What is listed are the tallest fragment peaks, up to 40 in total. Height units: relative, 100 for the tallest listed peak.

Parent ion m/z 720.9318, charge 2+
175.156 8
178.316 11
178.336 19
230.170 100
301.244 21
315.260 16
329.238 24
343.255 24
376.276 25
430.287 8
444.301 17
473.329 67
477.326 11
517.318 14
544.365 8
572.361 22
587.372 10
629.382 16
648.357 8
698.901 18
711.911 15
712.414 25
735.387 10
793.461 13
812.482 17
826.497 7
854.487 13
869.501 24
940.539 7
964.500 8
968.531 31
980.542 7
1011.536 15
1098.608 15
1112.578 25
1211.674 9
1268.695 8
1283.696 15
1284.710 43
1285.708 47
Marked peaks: 376.276 -> y(1) | 473.329 -> y(2) | 587.372 -> y(3) | 812.482 -> y(5) | 869.501 -> y(6) | 1098.608 -> y(8) | 343.255 -> b(1) | 444.301 -> b(2) | 572.361 -> b(3) | 629.382 -> b(4) | 854.487 -> b(6) | 968.531 -> b(7) | 980.542 -> y(7)-NH3 | 315.260 -> a(1) | 544.365 -> a(3) | 826.497 -> a(6) | 940.539 -> a(7) | 712.414 -> precursor-NH3++ | 230.170 -> cleaved tag
Sequence: (+229.16)-LTQGPQNPK(+229.16)
Est. probability: 99%
Alternative assignments: none close
Chemical formula: C58[13C]8H111N15[15N]2O18
Monoisotopic mass: 1439.8502 Da
Error: -0.8 ppm
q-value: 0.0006
From protein: Acyl-coenzyme A thioesterase 9, mitochondrial (ACOT9, Q9Y305)
Position in protein: 22-30
Species: Homo sapiens
Measured neutral mass: 1439.849 Da
Termini: one end was not made by the enzyme

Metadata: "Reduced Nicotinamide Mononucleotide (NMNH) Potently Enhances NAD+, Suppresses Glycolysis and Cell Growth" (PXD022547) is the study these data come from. The sample material stems from Homo sapiens. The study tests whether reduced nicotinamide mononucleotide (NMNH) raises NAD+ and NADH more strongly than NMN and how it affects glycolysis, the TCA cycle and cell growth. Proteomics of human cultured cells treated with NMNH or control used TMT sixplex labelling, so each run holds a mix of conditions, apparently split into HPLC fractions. Experimental condition: material: cultured cells. Proteolysis: trypsin. The mass spectrometer used was Orbitrap Fusion Lumos, with HCD as the fragmentation method.